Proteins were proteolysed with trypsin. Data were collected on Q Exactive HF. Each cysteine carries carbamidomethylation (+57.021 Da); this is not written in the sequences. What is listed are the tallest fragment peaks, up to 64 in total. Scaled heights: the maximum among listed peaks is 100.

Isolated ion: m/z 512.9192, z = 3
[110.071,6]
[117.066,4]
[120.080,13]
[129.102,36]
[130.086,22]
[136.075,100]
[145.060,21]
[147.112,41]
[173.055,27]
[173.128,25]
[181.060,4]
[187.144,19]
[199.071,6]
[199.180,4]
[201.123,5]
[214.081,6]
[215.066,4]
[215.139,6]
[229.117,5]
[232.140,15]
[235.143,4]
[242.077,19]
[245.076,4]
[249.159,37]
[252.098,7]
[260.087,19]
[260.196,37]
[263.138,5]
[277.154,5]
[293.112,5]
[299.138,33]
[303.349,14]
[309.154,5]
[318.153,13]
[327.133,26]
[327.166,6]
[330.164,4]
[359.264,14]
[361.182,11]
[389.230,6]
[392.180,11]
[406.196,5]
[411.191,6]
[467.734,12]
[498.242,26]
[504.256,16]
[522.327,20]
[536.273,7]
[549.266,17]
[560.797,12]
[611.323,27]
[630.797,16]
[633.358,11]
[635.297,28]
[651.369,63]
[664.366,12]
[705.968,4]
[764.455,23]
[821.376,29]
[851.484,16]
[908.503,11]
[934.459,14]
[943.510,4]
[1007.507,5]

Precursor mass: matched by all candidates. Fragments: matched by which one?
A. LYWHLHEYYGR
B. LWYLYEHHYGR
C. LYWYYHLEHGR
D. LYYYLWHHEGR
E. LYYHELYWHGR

Final answer: D, LYYYLWHHEGR. b and y ion matches: 3 for A, 1 for B, 5 for C, 12 for D and 4 for E.

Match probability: 0.99
Peak labels: {"232.140": "y2 +GR", "361.182": "y3 +E", "498.242": "y4 +H", "635.297": "y5 +H", "318.153": "y5^2+", "821.376": "y6 +W", "411.191": "y6^2+", "934.459": "y7 +L", "467.734": "y7^2+", "549.266": "y8^2+ +Y", "630.797": "y9^2+ +Y", "277.154": "b2 +LY", "249.159": "a2", "110.071": "imm H", "136.075": "imm Y"}